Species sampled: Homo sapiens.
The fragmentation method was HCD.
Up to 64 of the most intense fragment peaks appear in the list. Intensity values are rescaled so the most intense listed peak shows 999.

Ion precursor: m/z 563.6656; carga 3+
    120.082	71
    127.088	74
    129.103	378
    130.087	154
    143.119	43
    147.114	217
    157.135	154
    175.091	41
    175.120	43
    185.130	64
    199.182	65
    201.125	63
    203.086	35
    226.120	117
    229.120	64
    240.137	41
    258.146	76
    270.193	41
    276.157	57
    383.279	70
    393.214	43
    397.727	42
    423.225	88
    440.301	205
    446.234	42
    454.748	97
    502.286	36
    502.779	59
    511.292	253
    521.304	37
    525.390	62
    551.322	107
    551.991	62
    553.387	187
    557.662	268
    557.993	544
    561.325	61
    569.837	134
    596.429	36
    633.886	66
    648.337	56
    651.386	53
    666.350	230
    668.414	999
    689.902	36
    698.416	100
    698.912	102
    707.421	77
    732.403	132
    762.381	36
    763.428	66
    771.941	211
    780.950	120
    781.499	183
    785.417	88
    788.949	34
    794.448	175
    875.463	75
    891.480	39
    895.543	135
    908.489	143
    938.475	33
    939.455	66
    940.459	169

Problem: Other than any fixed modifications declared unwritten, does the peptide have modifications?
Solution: The answer is no.

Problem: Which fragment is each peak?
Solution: y1 +K = 147.114; y2 +E = 276.157; y3 +F = 423.225; y4 +K = 551.322; y5 +D = 666.350; y6 +K = 794.448; y6^2 = 397.727; y7 +N = 908.489; y7^2 = 454.748; y8^2 +L = 511.292; b2 +RI = 270.193; b3 +I = 383.279; b4 +G = 440.301; b5 +I = 553.387; b6 +D = 668.414; b7 +L = 781.499; b8 +N = 895.543; b10^2 +KD = 569.837; b11^2 +K = 633.886; b12^2 +F = 707.421; b13^2 +E = 771.941; y1-H2O = 129.103; y1-NH3 = 130.087; y2-H2O = 258.146; y5-H2O = 648.337; y7-NH3^2 = 446.234; y8-H2O^2 = 502.286; y8-NH3^2 = 502.779; b2-NH3^2 = 127.088; b6-NH3 = 651.386; b10-NH3^2 = 561.325; b12-H2O^2 = 698.416; b12-NH3^2 = 698.912; b13-NH3^2 = 763.428; a5 = 525.390; p-H2O^3 = 557.662; p-NH3^3 = 557.993; ID-CO internal = 201.125; ID internal = 229.120; immonium F = 120.082

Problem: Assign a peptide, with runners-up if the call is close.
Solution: RIIGIDLNKDKFEK, 99%

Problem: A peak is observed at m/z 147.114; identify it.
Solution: m/z 147.114 corresponds to y1, i.e. the last residue (K), charge 1+.

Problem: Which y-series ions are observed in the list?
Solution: y1, y2, y3, y4, y5, y6, y7 and y8.

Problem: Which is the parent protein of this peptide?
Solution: All-trans-retinol dehydrogenase [NAD(+)] ADH7 (ADH7, P40394), residues 230 to 243.

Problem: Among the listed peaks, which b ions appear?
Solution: b2, b3, b4, b5, b6, b7, b8, b10, b11, b12 and b13.